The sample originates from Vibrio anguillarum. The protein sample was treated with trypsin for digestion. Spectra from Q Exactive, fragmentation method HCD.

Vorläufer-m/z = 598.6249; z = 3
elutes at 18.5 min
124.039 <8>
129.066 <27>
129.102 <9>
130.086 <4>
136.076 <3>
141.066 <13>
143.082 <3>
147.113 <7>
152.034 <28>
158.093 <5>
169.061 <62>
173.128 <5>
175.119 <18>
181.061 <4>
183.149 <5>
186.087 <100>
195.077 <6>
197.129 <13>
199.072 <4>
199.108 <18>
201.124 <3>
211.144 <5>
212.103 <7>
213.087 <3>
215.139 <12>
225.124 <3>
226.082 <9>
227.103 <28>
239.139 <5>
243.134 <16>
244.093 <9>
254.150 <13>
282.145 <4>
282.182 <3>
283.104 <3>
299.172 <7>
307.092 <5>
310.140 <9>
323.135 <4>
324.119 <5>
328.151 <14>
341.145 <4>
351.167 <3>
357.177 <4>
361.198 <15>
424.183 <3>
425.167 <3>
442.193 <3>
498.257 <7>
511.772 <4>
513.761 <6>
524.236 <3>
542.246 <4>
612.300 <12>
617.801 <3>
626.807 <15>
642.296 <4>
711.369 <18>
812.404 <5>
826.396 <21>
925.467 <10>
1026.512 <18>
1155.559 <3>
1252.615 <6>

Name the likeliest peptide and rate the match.
GQIENPETVDVNHWR - confident

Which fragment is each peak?
a2 = 158.093, b2-NH3 = 169.061, int. TV-CO = 173.128, y1 = 175.119, b2 = 186.087, int. PE-CO = 199.108, int. TV = 201.124, int. NP = 212.103, int. IE-CO = 215.139, int. IE-H2O = 225.124, int. EN-H2O = 226.082, int. PE = 227.103, int. IE = 243.134, int. EN = 244.093, b3-NH3 = 282.145, b3 = 299.172, int. PET-H2O = 310.140, int. ENP-H2O = 323.135, int. PET = 328.151, int. ENP = 341.145, int. IEN = 357.177, y2 = 361.198, int. NPET = 442.193, y3 = 498.257, y8++ = 513.761, int. PETVD = 542.246, y4 = 612.300, y10-H2O++ = 617.801, y10++ = 626.807, y5 = 711.369, y6 = 826.396, y7 = 925.467, y8 = 1026.512, y9 = 1155.559, y10 = 1252.615

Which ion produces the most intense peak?
m/z 186.087 is due to b2, that is, the first 2 residues (GQ), charge 1+.